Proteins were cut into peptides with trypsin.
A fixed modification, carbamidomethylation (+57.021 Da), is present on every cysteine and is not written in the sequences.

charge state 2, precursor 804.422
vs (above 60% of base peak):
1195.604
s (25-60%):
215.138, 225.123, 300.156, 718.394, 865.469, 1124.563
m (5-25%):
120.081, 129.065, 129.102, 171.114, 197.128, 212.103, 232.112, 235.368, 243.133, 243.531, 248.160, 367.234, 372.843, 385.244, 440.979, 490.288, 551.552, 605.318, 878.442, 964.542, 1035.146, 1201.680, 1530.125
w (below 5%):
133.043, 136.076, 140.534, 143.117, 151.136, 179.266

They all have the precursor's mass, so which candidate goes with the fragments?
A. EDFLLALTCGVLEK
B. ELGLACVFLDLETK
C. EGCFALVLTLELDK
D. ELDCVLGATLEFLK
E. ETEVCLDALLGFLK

Best fit: B
Count of matched b and y ions: 0 for A, 10 for B, 1 for C, 1 for D and 0 for E.

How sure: firm, 99%
Identified fragments: {"1195.60": "y10+", "215.14": "a2+", "865.47": "y7+", "225.12": "b2-H2O+", "300.16": "b3+", "1124.56": "y9+", "718.39": "y6+", "120.08": "imm F", "490.29": "y4+", "243.13": "b2+", "248.16": "y2+", "964.54": "y8+", "605.32": "y5+", "129.10": "y1-H2O+", "171.11": "int(LG)", "143.12": "int(LG-CO)", "133.04": "imm C(cam)"}